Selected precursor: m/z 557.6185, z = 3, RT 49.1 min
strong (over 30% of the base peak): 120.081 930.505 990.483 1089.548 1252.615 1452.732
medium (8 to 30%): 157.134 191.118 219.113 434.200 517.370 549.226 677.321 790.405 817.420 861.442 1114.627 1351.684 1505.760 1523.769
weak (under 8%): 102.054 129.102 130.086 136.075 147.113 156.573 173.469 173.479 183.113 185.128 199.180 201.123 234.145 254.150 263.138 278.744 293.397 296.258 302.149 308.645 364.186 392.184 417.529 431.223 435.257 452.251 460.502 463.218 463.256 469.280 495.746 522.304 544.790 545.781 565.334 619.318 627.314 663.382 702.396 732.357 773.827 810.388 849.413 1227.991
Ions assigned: 102.054 is imm(E), 120.081 is imm(F), 136.075 is imm(Y), 157.134 is int. AI-CO, 183.113 is int. TV-H2O, 185.128 is int. AI, 191.118 is a2+, 201.123 is int. TV, 219.113 is b2+, 263.138 is int. VY, 302.149 is b3-H2O+, 364.186 is int. TVY, 392.184 is int. YVE, 431.223 is y8++, 434.200 is y4+, 463.218 is int. YVEA, 463.256 is int. TVYV, 495.746 is y9++, 549.226 is y5+, 677.321 is y6+, 790.405 is y7+, 861.442 is y8+, 990.483 is y9+, 1089.548 is y10+, 1252.615 is y11+, 1351.684 is y12+, 1452.732 is y13+, 1505.760 is y14-H2O+, 1523.769 is y14+
Putative IDs:
- FATVYVEAIKDSGRD - confident, 99%
Chemical formula: C74H115N19O25
Theoretical neutral mass: 1669.8312 Da
Error: +1.5 ppm
Bond coverage: 11 of 14
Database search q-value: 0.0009
From protein: Apolipoprotein A-I (APOA1, P15497)
Order not fixed by the main ion series: S12-D15

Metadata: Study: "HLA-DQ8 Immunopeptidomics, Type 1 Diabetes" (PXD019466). Sample: Homo sapiens. Which protease was used? None; the peptides were measured undigested. What were the spectra measured on? Orbitrap Fusion.